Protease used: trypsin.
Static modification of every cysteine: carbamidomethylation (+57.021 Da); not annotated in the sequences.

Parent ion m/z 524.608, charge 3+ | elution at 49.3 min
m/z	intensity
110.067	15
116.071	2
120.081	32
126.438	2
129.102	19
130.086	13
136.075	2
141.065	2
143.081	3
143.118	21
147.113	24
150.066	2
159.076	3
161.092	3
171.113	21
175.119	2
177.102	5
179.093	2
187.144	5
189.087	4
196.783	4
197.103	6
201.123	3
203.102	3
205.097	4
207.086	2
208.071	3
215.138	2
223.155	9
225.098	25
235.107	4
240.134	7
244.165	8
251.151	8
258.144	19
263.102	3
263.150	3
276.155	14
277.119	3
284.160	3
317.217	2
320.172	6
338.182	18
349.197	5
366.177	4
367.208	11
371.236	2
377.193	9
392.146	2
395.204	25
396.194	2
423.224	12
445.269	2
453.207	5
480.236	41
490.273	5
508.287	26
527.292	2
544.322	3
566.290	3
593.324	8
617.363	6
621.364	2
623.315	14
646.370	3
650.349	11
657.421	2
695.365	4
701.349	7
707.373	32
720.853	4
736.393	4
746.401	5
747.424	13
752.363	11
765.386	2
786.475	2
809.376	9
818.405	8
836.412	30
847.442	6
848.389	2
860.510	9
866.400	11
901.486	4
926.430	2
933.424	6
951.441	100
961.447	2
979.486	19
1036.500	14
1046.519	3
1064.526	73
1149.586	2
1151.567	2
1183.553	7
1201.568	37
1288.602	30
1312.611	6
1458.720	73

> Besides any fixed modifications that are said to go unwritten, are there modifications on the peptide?
No reportable modification.

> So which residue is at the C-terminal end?
K = lysine.

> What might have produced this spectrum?
LGLSHIDEGGLGFEK (0.99)

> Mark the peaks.
F immonium (120.081), y1-H2O (129.102), y1-NH3 (130.086), a2 (143.118), y1 (147.113), b2 (171.113), internal GF-CO (177.102), internal SH-CO (197.103), internal LS (201.123), internal GF (205.097), internal SH-H2O (207.086), internal HI-CO (223.155), internal SH (225.098), internal HI (251.151), y2-H2O (258.144), y2 (276.155), internal FE (277.119), internal LSH-H2O (320.172), internal LSH (338.182), internal HID (366.177), internal GLSH (395.204), y3 (423.224), internal SHID (453.207), b5-H2O (490.273), b5 (508.287), b12-H2O(2+) (566.290), y5 (593.324), b6 (621.364), y6 (650.349), y13(2+) (701.349), y7 (707.373), y14-H2O(2+) (720.853), b7 (736.393), y8-H2O (818.405), y8 (836.412), y9-H2O (933.424), y9 (951.441), b10 (979.486), y10-H2O (1046.519), y10 (1064.526), b12 (1149.586), y11 (1201.568), y12 (1288.602), y14 (1458.720)